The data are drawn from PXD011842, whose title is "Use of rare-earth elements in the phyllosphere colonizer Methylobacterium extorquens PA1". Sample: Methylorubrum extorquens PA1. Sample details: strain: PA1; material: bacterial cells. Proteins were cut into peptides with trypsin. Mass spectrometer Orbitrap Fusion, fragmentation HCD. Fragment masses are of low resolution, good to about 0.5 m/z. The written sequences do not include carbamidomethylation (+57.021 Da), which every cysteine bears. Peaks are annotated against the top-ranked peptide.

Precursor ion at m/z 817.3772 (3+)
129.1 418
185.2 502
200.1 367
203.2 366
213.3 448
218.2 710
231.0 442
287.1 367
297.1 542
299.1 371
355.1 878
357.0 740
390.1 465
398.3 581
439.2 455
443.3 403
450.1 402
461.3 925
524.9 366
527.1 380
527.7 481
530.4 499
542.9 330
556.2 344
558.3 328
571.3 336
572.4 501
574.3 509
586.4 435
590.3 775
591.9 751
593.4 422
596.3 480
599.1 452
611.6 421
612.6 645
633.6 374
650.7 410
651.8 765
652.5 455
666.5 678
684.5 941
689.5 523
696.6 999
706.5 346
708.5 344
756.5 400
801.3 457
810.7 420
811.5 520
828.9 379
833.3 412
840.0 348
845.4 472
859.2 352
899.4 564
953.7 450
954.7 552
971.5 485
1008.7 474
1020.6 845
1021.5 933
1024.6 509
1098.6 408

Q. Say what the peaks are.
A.
684.5 b7
461.3 y5
1020.6 y10
590.3 y6
218.2 y2
398.3 b4
689.5 y7
185.2 a2
390.1 y4
213.3 b2

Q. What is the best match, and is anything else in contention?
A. LVGQSAQSGAATETESDEVEAGDAK [very strong, 99%]

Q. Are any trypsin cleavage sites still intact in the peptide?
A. No site was missed.

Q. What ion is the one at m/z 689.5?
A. The ion observed at m/z 689.5 is y7. It represents the last 7 residues (VEAGDAK), charge 1+.